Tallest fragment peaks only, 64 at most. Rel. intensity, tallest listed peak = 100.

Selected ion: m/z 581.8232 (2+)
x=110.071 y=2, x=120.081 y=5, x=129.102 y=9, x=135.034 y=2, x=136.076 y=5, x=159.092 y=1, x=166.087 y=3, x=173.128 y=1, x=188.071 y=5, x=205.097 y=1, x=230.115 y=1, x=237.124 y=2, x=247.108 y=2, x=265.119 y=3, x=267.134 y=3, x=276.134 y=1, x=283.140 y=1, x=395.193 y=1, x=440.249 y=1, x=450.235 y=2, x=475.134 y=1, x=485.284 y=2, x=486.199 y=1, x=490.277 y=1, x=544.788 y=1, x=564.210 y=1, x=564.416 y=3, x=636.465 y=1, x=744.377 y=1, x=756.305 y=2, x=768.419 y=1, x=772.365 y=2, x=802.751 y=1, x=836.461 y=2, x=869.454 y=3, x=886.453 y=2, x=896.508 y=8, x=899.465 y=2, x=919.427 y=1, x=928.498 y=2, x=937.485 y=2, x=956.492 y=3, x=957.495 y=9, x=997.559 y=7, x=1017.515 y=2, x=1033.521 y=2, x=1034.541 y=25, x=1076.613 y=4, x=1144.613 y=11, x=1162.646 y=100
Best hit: KPSRWLQTF (prob. 99%)
Molecular formula: C55H83N15O13
Error: +2.0 ppm
From protein: PWWP domain-containing DNA repair factor 3A (PWWP3A, Q2TAK8)
Location: 597-605
Observed mass: 1161.632 Da
Order not fixed by the main ion series: S3-L6
Assignments: {"166.09": "y1", "267.13": "y2", "395.19": "y3", "937.49": "y7", "1034.54": "y8", "896.51": "b7", "997.56": "b8", "1017.52": "y8-NH3", "440.25": "b7-NH3 2+", "490.28": "b8-H2O 2+", "768.42": "internal PSRWLQ", "120.08": "immonium F", "159.09": "immonium W"}

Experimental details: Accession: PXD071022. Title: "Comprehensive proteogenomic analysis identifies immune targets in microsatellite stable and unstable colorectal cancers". The analysed material came from Homo sapiens. Sample conditions: material: primary tumor tissue (colon); clinical group: mucinous adenocarcinoma; extract: HLA class I peptides (W6/32 immunoprecipitation). No protease digestion was performed before the peptides were measured. What were the spectra measured on? Orbitrap Ascend.